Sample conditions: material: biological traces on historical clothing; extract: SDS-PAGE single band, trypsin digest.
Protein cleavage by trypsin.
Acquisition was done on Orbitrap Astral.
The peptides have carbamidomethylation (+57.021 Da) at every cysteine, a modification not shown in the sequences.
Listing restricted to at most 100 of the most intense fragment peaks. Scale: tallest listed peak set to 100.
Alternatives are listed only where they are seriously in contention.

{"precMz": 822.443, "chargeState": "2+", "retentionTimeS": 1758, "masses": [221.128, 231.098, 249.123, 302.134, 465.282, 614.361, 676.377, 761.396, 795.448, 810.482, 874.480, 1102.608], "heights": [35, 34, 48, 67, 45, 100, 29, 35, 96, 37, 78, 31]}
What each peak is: 614.361 [y5+]; 761.396 [y6+ +M[Oxidation]]; 874.480 [y7+ +L]; 231.098 [b2+ +TE]; 302.134 [b3+ +A]; 810.482 [y7-CH4SO+]
Call: TEALQNILM[Oxidation]PITQR (probable)
Modifications: oxidation on M9 | Formula: C70H122N20O23S | Monoisotopic mass: 1642.8712 Da | Bonds covered: 5 of 13 | Neutral mass: 1642.871 Da